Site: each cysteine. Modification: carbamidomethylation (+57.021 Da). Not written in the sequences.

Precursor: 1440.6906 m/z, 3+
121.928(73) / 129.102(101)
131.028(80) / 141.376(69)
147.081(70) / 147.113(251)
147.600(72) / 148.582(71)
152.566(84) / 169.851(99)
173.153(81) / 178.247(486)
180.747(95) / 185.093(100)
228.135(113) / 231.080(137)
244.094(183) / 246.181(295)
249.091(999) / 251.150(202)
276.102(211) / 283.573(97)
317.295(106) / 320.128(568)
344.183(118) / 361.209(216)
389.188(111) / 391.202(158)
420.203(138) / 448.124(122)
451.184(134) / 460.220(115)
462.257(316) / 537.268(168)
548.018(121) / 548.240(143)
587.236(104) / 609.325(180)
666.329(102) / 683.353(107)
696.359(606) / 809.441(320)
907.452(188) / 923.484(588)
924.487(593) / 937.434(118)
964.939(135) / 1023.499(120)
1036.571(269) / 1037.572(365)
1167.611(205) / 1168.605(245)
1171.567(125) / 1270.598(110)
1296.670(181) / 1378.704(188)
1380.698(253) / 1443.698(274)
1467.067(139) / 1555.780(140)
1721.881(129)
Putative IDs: {"M[+15.9949]TSVDAGISNDLHYLSGSTVNENIETLM[+15.9949]QMINLSFTDVK": 0.85}
Modifications: oxidation on M1 and oxidation on M28
Formula: C183H295N47O67S3
Calculated monoisotopic mass: 4319.0284 Da
Backbone bonds with an ion: 12 of 38
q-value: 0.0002
Stretches of unproven order: M1-T2, S3-T26, L27-Q29
Annotation:
249.09	b_2
696.36	y_6
924.49	y_8 13C
923.48	y_8
809.44	y_7
462.26	y_4
246.18	y_2
1036.57	y_9
147.11	y_1
1168.61	y_10 13C
361.21	y_3
1167.61	y_10
1378.70	y_12-CH4SO
244.09	int. DAG
609.33	y_5
1555.78	y_13
231.08	b_2-H2O
451.18	int. SFTD
1721.88	y_15-CH4SO
344.18	y_3-NH3
389.19	int. LM[+15.9949]Q
129.10	y_1-H2O
185.09	b_2-CH4SO

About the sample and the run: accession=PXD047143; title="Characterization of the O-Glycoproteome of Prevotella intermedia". The sample was prepared from Prevotella intermedia ATCC 25611 = DSM 20706. Sample details: strain: ATCC 25611. Digest: trypsin. Spectra from Orbitrap Fusion Lumos.